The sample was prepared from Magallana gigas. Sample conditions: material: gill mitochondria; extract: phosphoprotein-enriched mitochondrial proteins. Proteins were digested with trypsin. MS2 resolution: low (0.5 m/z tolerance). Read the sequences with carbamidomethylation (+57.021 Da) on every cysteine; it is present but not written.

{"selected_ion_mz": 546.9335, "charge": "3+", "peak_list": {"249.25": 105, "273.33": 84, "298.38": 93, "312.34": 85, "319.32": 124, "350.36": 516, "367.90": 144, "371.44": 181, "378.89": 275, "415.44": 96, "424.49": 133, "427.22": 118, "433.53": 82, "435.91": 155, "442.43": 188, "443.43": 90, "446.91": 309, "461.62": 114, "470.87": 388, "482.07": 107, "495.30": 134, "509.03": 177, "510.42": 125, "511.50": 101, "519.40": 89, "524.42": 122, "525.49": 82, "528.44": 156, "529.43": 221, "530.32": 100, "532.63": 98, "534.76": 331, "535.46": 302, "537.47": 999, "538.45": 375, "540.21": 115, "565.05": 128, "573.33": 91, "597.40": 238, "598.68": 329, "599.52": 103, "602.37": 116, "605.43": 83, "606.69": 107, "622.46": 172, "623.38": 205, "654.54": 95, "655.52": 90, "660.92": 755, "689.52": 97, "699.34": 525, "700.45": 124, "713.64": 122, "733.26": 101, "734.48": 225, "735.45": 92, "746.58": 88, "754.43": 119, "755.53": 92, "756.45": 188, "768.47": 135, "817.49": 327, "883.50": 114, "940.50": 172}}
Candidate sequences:
#1 KSPNPVMEGPGPEGSR (confidence 0.99)
Chemical formula: C68H111N21O24S
Intensity explained: 38%
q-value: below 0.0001
Observed mass: 1637.779 Da
Order not shown by the fragments: K1-N4, G11-E13, S15-R16
Peaks accounted for:
660.92  b13^2
699.34  y7
350.36  y7^2
470.87  b9^2
378.89  y8^2
623.38  b6
756.45  y8
442.43  b8^2
509.03  y10^2
940.50  b9
700.45  y7 M+1
319.32  y3
524.42  b5
754.43  b7
427.22  b4
602.37  y6
883.50  b8
689.52  b14^2
519.40  b10^2
312.34  b6^2
605.43  b6-H2O